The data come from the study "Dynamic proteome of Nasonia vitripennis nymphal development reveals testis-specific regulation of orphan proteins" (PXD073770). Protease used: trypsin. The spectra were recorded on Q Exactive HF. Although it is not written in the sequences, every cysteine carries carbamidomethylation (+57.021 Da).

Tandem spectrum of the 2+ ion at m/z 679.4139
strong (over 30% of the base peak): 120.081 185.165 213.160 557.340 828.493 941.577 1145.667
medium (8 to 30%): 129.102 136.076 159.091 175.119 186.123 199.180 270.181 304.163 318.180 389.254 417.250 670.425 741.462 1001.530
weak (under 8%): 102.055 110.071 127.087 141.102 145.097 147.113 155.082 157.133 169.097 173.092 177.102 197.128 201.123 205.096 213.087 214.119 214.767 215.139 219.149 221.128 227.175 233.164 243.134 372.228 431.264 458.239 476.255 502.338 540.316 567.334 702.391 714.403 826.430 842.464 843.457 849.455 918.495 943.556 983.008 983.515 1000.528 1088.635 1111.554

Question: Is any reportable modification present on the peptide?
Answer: Nope.

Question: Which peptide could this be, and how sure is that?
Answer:
  LVGFISAIPATLR, confident

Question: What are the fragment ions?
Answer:
ion	m/z
y8	828.493
a2	185.165
y9	941.577
y5	557.340
y11	1145.667
Imm-F	120.081
b2	213.160
b3	270.181
y3	389.254
y7	741.462
y6	670.425
y1	175.119
internal VGF	304.163
internal GFI	318.180
b4	417.250
internal GF-CO	177.102
internal GF	205.096
y5-NH3	540.316
internal TL	215.139
internal PA-CO	141.102
internal PA	169.097
internal IS	201.123
internal AT-H2O	155.082
internal AT	173.092
internal AT-CO	145.097
y3-NH3	372.228
internal TL-H2O	197.128

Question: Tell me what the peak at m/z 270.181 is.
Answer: Identity of m/z 270.181: b3 - the first 3 residues (LVG), charge 1+.

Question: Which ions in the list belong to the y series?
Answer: y1, y3, y5, y6, y7, y8, y9 and y11.

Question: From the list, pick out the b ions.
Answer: b2, b3 and b4.